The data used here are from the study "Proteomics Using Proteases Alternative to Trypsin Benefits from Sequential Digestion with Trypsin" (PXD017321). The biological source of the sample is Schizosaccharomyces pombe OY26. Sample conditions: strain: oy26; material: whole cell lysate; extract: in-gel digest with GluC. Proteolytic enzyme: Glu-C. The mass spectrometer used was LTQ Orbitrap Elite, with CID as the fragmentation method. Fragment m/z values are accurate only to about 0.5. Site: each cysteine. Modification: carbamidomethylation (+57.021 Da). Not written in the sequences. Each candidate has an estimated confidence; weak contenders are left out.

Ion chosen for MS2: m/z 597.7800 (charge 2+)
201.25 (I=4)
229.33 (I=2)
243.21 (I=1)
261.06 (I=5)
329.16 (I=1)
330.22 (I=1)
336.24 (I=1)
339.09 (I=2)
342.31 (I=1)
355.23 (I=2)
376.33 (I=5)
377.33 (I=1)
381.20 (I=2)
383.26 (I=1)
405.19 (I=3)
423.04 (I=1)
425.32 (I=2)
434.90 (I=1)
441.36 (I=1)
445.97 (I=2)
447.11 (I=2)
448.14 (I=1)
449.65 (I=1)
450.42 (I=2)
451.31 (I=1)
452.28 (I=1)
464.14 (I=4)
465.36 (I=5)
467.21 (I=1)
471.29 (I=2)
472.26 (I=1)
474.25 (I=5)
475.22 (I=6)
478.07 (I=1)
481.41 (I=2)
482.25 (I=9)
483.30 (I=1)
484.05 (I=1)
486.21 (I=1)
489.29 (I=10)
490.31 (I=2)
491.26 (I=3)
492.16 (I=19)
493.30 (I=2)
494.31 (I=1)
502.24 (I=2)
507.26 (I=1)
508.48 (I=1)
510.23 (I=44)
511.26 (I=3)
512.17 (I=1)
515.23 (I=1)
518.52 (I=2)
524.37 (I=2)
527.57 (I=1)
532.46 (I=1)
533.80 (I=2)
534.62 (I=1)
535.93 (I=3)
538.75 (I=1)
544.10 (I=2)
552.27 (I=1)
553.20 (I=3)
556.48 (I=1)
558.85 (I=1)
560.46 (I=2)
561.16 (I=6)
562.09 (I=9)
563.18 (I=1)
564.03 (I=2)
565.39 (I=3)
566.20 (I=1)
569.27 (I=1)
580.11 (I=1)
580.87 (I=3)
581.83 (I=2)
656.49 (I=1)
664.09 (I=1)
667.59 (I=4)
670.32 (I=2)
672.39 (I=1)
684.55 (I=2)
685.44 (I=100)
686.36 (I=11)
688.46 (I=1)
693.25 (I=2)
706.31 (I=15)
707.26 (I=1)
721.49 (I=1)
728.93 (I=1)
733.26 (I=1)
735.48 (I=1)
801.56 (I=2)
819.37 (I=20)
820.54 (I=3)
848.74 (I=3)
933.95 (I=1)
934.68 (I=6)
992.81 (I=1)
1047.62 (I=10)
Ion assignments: {"y2+ +LE": 261.06, "y3+ +D": 376.33, "y4+ +L": 489.29, "y6+ +PV": 685.44, "b5+": 510.23, "b7+ +PV": 706.31, "b8+ +L": 819.37, "b10+ +DL": 1047.62, "y4-H2O+": 471.29, "b5-H2O+": 492.16, "a5+": 482.25, "y3+ isotope": 377.33, "y4+ isotope": 490.31, "b5-H2O+ isotope": 493.30, "b5+ isotope": 511.26, "y6+ isotope": 686.36, "b7+ isotope": 707.26, "b8+ isotope": 820.54}
Putative peptide: DSSGYPVLDLE [confident, 99%]
Mods: none
Elemental formula: C52H79N11O21
Theoretical neutral mass: 1193.5452 Da
Matched intensity: 61%
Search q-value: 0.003
Protein match: Aspartic proteinase sxa1 (sxa1, P32834)
Location: 59-69
Taxon: Schizosaccharomyces pombe